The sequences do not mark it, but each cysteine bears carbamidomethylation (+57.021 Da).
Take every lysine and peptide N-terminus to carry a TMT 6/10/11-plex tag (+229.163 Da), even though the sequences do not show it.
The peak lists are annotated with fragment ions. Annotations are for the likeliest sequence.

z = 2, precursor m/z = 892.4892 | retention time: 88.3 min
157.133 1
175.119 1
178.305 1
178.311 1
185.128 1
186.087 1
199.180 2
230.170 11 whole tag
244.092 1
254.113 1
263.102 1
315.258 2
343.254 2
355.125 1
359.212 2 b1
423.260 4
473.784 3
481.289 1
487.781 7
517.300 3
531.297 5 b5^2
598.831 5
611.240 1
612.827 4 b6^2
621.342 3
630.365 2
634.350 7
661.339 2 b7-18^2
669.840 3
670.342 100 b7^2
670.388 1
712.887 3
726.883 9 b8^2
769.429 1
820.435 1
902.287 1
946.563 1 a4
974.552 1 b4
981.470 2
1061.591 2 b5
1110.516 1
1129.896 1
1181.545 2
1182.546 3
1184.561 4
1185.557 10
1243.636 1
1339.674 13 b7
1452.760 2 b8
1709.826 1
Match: EKEESYDLILS
Assignment confidence: 0.99
Mass error: -1.0 ppm; Bond coverage: 6 of 10; From protein: Glutathione S-transferase A4 (Gsta4, P24472); Protein positions: 116-126; Observed mass: 1782.964 Da; Peptide ends: one end was not made by the enzyme; Order taken from the database: K2-E4, I9-S11

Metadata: Species: Mus musculus. Sample conditions: material: jejunal tissue. Peptides were generated by digestion with trypsin. Acquisition details: instrument Orbitrap Fusion Lumos, fragmentation HCD.